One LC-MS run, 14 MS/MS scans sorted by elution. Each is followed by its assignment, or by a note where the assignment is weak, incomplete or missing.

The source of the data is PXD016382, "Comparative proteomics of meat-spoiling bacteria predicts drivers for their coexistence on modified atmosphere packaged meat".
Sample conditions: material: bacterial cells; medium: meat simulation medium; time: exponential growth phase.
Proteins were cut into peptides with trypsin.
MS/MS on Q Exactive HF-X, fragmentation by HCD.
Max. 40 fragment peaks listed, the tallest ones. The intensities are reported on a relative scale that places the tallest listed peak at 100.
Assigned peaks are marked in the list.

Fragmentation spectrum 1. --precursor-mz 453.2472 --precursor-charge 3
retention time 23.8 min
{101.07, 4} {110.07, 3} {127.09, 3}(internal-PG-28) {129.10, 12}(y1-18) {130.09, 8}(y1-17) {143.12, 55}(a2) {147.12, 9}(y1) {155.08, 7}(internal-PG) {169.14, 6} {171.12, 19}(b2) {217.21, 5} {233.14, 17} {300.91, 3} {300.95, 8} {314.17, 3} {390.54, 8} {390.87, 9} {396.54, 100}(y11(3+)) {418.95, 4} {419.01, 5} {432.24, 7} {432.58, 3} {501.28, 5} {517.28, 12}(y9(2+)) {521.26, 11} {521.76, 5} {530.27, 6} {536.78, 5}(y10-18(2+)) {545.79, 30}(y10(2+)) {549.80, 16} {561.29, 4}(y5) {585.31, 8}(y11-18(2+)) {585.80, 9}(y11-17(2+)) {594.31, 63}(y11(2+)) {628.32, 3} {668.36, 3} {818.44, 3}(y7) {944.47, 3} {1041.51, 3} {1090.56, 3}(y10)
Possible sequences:
- AVPGTNTRPTTDK [confident]
Modifications: none; Precursor mass error: +14.7 ppm; Explained intensity: 72%; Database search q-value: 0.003

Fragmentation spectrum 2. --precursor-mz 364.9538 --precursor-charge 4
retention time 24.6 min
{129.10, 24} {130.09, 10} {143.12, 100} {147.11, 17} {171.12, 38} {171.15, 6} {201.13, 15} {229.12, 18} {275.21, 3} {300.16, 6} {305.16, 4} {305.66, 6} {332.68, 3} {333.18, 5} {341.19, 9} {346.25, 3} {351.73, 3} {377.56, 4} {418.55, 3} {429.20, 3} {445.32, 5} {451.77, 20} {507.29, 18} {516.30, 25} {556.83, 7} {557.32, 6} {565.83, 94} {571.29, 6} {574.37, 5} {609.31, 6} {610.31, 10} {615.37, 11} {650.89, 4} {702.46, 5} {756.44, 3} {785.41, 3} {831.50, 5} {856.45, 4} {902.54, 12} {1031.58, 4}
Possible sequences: none found

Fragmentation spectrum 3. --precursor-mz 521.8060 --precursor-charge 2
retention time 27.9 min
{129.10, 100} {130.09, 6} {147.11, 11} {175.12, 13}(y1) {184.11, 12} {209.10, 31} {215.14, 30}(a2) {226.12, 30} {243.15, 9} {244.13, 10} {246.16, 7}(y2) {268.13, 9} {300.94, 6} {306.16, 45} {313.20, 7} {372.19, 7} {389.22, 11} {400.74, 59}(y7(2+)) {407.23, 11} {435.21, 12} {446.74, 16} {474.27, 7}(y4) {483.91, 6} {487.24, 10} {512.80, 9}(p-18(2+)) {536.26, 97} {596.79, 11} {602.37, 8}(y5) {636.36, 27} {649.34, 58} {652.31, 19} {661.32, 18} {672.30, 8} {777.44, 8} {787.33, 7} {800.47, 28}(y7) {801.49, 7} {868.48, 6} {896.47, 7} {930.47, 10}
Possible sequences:
- EIPTKVEAR [probable]
Modifications: none; Precursor mass error: +14.9 ppm; Explained intensity: 20%; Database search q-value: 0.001
Likely interfering peptide: NKENADDKITEMR [z=3] - b2 243.15, y2 306.16, b3 372.19, y3 435.21, y4 536.26, y5 649.34, b6 672.30, y6 777.44, b7 787.33

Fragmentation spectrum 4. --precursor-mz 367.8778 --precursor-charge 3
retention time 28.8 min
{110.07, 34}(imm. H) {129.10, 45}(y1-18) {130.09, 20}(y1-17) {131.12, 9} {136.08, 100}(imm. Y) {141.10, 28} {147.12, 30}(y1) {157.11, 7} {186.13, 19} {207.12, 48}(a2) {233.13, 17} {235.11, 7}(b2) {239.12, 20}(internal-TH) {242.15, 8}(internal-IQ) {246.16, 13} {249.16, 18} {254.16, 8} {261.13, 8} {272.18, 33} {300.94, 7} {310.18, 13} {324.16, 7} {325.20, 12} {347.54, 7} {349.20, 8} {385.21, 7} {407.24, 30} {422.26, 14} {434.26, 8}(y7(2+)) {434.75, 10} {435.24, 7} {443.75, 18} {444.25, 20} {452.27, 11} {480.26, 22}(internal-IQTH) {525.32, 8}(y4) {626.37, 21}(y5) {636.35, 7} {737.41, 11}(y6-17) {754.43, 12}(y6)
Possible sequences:
- AYIQTHQIK [probable]
Modifications: none; Precursor mass error: +12.4 ppm; Explained intensity: 54%; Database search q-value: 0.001

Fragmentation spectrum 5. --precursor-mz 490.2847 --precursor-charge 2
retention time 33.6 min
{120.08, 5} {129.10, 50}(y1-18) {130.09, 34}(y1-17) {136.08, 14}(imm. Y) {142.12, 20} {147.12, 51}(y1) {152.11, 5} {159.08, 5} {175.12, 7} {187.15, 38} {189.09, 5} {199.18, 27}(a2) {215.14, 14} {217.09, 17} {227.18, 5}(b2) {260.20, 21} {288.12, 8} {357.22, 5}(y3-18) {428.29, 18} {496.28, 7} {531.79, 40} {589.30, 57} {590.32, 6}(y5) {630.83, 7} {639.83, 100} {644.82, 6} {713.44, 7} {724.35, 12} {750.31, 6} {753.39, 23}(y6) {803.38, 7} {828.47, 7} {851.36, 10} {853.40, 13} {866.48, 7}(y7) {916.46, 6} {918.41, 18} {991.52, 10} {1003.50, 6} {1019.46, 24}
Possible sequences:
- IIYNTEVK [probable]
Modifications: none; Precursor mass error: +16.6 ppm; Explained intensity: 31%; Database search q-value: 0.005

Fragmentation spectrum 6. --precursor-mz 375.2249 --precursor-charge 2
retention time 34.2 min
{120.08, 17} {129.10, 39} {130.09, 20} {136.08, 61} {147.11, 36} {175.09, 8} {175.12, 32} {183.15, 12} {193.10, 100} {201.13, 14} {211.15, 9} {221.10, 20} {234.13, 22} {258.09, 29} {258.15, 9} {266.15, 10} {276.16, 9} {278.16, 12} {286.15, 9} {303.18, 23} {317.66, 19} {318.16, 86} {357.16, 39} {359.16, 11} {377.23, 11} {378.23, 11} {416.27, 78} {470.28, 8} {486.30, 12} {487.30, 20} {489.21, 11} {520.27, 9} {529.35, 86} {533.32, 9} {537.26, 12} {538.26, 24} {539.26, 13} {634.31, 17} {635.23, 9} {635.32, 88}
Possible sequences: unidentified

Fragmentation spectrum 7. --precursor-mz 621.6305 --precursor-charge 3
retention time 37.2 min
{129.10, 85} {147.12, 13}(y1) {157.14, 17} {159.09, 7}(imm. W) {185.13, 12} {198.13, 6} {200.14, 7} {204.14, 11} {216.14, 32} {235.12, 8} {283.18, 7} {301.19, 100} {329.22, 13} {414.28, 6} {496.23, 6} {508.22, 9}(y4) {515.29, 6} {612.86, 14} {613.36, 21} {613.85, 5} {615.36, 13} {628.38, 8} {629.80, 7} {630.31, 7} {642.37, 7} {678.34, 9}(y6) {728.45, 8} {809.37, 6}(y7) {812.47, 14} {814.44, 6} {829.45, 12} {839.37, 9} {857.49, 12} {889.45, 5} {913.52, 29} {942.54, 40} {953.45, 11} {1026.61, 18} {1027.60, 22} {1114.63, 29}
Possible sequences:
- TKNPPNDTWMAVSC(cam)NK [likely]

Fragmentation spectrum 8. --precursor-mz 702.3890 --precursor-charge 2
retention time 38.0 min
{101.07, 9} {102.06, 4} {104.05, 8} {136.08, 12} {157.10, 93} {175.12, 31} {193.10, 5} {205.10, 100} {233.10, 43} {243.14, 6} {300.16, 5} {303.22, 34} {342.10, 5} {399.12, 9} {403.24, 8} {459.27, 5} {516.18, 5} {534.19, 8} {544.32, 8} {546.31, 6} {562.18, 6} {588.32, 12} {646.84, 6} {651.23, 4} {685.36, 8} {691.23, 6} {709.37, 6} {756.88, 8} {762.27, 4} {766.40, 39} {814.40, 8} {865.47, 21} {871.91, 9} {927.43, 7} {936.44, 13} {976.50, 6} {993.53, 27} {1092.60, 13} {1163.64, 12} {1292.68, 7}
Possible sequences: unidentified

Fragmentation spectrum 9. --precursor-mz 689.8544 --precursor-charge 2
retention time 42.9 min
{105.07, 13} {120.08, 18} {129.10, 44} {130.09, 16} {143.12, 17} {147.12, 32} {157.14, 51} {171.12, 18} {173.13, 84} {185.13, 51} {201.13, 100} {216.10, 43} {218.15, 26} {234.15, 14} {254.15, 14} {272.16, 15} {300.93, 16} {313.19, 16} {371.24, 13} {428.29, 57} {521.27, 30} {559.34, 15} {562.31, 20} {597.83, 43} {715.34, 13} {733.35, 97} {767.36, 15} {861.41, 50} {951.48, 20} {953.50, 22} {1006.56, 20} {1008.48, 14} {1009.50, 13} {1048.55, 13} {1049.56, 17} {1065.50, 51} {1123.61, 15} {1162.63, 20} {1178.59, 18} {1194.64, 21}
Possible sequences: no reliable match

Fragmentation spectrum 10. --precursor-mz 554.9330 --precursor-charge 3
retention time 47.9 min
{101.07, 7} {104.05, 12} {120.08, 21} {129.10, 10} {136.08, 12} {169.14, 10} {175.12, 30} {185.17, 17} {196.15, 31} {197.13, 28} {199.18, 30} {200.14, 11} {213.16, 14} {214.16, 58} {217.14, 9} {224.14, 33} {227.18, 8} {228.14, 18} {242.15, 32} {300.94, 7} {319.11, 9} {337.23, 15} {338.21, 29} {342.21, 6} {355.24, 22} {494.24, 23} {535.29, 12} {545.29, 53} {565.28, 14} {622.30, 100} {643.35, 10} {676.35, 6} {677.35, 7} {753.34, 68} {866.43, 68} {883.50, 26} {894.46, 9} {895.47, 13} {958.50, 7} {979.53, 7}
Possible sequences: unidentified

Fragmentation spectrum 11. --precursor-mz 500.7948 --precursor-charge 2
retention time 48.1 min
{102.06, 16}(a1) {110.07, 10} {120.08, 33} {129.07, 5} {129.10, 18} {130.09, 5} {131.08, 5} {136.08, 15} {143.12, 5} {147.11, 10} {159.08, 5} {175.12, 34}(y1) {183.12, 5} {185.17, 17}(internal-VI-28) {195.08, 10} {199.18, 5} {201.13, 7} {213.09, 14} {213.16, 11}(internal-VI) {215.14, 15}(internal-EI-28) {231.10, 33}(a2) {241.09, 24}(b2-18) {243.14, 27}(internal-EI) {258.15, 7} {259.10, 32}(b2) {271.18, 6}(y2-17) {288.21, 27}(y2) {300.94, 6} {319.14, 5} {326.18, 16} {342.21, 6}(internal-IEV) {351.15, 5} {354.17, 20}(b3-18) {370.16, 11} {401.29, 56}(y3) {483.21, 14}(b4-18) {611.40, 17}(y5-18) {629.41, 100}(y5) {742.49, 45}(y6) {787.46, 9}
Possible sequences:
- EEIEVILR [probable]
Modifications: none; Precursor mass error: +15.0 ppm; Explained intensity: 70%; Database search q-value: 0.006

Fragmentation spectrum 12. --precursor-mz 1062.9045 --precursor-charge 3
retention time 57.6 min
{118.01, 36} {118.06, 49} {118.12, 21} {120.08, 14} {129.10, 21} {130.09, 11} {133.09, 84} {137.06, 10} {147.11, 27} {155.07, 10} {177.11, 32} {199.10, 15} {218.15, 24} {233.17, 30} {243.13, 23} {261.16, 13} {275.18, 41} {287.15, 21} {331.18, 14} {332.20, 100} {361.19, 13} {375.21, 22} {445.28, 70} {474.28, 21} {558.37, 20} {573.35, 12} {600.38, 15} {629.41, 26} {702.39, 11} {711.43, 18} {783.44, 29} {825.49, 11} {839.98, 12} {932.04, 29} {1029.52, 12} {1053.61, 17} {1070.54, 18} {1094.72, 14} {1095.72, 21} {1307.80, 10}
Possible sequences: unknown

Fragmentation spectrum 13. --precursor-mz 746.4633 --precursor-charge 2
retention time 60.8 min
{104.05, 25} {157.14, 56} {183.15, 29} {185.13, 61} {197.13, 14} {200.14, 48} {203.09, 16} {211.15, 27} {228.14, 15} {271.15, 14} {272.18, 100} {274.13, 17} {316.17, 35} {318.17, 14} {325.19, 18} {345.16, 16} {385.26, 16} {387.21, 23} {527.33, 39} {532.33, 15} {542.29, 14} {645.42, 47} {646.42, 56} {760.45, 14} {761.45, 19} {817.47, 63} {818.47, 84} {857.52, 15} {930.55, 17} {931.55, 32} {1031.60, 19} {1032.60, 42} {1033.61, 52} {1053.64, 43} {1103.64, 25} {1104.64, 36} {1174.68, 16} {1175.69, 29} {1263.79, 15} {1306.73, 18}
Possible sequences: unknown

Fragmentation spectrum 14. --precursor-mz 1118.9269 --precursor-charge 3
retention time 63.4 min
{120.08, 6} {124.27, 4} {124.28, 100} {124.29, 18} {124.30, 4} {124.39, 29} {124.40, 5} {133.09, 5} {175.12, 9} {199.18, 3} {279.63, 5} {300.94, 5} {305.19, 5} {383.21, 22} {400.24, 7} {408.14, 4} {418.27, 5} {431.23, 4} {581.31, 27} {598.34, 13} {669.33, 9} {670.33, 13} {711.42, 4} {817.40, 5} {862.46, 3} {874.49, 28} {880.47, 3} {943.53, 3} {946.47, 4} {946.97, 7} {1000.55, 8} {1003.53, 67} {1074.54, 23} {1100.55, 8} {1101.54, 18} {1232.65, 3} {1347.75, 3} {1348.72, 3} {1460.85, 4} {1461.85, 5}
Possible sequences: unknown